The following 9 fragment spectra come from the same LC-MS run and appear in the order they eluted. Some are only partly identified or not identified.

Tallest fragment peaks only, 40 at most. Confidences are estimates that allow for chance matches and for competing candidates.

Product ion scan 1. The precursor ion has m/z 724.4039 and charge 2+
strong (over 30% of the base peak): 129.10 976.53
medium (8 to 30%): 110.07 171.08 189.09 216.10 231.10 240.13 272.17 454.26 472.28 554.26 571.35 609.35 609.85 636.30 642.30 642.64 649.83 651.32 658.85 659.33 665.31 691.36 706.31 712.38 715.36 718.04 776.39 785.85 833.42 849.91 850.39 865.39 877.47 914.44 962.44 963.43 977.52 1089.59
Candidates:
1) TEKLVTSKGDKEL	high, 98%
PTMs: none
Elemental formula: C62H110N16O23
Theoretical neutral mass: 1446.7930 Da
Explained intensity: 34%
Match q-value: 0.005
From protein: Fibrinogen alpha chain (FGA, P02671)
Observed mass: 1446.793 Da
Order not shown by the fragments: T1-E2, S7-E12
Fragment ions:
- y7, 776.39
- y8, 877.47
- y9, 976.53
- y10, 1089.59
- y11++, 609.35
- b2, 231.10
- b4, 472.28
- b5, 571.35
- b12++, 658.85
- b4-H2O, 454.26
- b12-H2O++, 649.83
- y11++ 13C, 609.85

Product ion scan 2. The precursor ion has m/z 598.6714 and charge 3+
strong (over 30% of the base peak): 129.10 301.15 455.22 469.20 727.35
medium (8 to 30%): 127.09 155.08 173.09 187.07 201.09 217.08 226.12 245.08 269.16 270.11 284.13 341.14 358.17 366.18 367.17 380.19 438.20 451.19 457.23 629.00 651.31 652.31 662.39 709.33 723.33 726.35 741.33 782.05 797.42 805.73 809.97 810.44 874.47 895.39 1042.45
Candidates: unidentified
Observed mass: 1792.992 Da

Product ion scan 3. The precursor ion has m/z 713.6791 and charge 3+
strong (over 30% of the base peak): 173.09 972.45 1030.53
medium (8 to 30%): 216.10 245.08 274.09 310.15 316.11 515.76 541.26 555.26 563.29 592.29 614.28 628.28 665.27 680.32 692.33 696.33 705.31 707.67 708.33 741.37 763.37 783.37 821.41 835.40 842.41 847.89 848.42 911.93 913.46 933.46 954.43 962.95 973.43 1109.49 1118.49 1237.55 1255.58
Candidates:
1) TNTKESSSHHPGIAEFPSRG	high, 99%
PTMs: none
Elemental formula: C90H139N29O32
Theoretical neutral mass: 2138.0141 Da
Explained intensity: 45%
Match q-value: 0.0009
From protein: Fibrinogen alpha chain (FGA, P02671)
Observed mass: 2138.015 Da
Order not shown by the fragments: T1-N2, S8-H9, G12-I13, F16-S18, R19-G20
Fragment ions:
- y5, 563.29
- y6, 692.33
- y7, 763.37
- y9, 933.46
- y10, 1030.53
- y10++, 515.76
- y13++, 696.33
- y15++, 783.37
- y16++, 847.89
- y17++, 911.93
- b2, 216.10
- b9, 972.45
- b10, 1109.49
- b10++, 555.26
- b18++, 954.43
- b13-NH3++, 680.32
- p-H2O+++, 707.67

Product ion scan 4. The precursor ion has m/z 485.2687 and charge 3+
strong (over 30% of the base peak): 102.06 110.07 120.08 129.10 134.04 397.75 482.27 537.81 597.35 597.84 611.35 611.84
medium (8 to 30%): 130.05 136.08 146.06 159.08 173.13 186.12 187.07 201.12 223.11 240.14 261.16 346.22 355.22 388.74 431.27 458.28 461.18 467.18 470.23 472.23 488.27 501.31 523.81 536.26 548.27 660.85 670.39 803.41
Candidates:
1) TGAGKHVPRAVFVD	fairly high, 90%
PTMs: none
Elemental formula: C65H104N20O18
Theoretical neutral mass: 1452.7837 Da
Explained intensity: 42%
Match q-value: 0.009
Observed mass: 1452.784 Da
Order not shown by the fragments: T1-G2, A3-A10
Fragment ions:
- y1, 134.04
- b2, 159.08
- b10++, 488.27
- b11++, 537.81
- b12++, 611.35
- internal-VFV, 346.22
- immonium H, 110.07
- immonium F, 120.08
- b12++ 13C, 611.84

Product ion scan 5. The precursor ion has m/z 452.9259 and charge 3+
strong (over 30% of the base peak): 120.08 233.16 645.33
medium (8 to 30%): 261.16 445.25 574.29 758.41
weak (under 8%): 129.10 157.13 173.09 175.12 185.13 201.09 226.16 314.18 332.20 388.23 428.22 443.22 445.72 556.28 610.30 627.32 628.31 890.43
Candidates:
1) KIPKPEASFSPR	low, 60%
2) something else	low, 40%
Observed mass: 1355.756 Da
Fragment ions:
- y1, 175.12
- y8, 890.43
- y8++, 445.72
- immonium F, 120.08

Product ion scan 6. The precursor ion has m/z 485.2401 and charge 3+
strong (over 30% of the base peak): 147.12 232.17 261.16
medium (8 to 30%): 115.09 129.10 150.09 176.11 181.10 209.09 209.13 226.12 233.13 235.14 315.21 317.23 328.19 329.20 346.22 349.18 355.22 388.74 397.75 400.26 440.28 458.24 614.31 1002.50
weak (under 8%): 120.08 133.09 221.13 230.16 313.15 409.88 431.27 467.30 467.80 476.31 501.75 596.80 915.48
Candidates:
1) EPPQSPWDRVKD	fairly high, 90%
PTMs: none
Elemental formula: C64H96N18O21
Theoretical neutral mass: 1452.6997 Da
Explained intensity: 12%
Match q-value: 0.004
From protein: Apolipoprotein A-I (APOA1, P02647)
Observed mass: 1452.698 Da
Order not shown by the fragments: E1-P2, P3-Q4, P6-V10, K11-D12
Fragment ions:
- y7, 915.48
- y7++, 458.24
- y8, 1002.50
- y8++, 501.75
- y10++, 614.31
- y10+++, 409.88
- b10++, 596.80
- b2-H2O, 209.09

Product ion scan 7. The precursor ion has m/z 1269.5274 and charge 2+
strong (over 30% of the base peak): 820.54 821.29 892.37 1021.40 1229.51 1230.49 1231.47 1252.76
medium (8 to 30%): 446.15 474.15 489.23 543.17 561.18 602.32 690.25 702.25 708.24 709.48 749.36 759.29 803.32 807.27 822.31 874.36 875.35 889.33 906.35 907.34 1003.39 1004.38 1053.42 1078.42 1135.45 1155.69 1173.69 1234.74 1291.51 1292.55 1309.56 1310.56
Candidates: unknown
Observed mass: 2537.040 Da

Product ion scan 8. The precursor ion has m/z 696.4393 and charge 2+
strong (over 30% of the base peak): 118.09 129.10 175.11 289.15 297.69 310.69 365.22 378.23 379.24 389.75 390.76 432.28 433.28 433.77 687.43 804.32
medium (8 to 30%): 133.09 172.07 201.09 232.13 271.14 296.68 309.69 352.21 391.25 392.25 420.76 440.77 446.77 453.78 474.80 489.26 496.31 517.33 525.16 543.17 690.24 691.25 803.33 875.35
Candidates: unassigned
Observed mass: 1390.864 Da

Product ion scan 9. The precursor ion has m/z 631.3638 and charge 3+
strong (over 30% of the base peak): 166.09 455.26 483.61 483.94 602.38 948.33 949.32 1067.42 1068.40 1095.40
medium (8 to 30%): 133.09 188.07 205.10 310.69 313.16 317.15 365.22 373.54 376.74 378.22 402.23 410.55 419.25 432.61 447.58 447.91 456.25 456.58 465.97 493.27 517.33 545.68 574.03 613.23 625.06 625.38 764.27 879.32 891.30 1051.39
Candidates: unknown
Observed mass: 1891.070 Da

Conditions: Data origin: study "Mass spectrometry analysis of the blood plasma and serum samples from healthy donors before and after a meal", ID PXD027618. The biological material was derived from Homo sapiens. Healthy donors gave serum before a meal and 3, 5, 7 and 9 h after a meal to follow how microbiota-derived (non-human) peptides in the bloodstream change over time after food intake. Serum peptidomes were searched against a combined human and human-microbiota protein database. Recorded for this sample: material: blood serum; clinical group: healthy; extract: endogenous peptides (below 10 kDa ultrafiltrate, C18 desalted). The workflow contained no protease digestion step. The peptides were measured on Q Exactive HF.